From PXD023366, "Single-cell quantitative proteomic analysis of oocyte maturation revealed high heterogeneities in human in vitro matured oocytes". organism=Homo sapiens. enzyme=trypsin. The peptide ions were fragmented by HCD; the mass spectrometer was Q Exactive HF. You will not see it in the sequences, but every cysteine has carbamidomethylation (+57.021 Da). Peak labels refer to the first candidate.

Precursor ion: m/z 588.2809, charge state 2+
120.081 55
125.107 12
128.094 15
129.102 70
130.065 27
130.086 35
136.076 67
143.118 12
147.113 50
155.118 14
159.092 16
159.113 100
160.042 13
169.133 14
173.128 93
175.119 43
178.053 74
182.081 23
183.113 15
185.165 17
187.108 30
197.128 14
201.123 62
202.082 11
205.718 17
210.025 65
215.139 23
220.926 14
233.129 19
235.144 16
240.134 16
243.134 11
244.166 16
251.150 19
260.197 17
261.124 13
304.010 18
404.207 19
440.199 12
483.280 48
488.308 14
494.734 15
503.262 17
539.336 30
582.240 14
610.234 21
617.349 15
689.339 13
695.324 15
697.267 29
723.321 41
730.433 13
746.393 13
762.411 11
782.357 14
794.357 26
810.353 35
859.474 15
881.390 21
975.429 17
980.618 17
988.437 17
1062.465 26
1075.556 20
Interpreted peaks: y1 at 182.081; y4 at 503.262; y5 at 689.339; y9 at 975.429; y10 at 1062.465; b2 at 201.123; b8 at 810.353; b2-H2O at 183.113; b3-H2O at 240.134; a2 at 173.128; a8 at 782.357; internal SGG at 202.082; imm Y at 136.076; imm W at 159.092
Interpretation: LSGGGDWHIAY, 99%
Monoisotopic mass: 1174.5407 Da | Mass error: +5.5 ppm | Bond coverage: 6 of 10 | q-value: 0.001 | Neutral mass: 1174.547 Da | Specificity: one end was not made by the enzyme | Residues whose order the peaks leave open: G3-D6, I9-A10